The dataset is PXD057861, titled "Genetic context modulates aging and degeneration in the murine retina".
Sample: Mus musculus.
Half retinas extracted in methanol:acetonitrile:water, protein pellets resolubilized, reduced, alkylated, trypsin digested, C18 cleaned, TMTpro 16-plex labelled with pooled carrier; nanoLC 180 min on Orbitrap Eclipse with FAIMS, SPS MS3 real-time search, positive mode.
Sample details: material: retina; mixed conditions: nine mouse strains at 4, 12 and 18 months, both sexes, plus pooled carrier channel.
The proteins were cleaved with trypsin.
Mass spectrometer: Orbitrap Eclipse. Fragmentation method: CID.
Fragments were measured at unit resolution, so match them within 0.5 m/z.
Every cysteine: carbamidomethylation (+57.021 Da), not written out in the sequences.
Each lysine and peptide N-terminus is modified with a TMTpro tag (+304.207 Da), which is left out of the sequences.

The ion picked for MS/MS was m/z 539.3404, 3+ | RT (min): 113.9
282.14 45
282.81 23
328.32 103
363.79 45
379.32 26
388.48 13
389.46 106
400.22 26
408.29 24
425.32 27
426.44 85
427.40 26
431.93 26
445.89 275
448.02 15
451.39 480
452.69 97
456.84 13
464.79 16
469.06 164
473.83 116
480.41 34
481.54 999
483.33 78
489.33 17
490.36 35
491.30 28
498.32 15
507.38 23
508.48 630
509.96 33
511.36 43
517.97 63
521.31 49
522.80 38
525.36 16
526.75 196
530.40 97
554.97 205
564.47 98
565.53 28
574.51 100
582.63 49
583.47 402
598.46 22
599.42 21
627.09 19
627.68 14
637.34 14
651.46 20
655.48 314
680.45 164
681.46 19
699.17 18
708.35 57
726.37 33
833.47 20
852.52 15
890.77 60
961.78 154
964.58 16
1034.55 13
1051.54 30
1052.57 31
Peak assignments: 451.39 = y1; 508.48 = y2; 655.48 = y3; 328.32 = y3²⁺; 363.79 = y4²⁺; 469.06 = y6²⁺; 680.45 = b3; 389.46 = b4²⁺; 890.77 = b5; 445.89 = b5²⁺; 961.78 = b6; 481.54 = b6²⁺; 554.97 = b7²⁺; 583.47 = b8²⁺; 490.36 = y2-H2O; 574.51 = b8-H2O²⁺; 681.46 = b3 M+1
Peptide call: YVLPLAFGK (confidence 0.99)
Modifications: only the fixed ones
Theoretical neutral mass: 1614.9994 Da
Precursor mass error: -0.0 ppm
Matched intensity: 70%
Backbone bonds with an ion: 6 of 8
Protein match: Solute carrier family 35 member E1 (Slc35e1, Q8CD26)
Organism: Mus musculus
Precursor neutral mass: 1614.999 Da
Order taken from the database: Y1-L3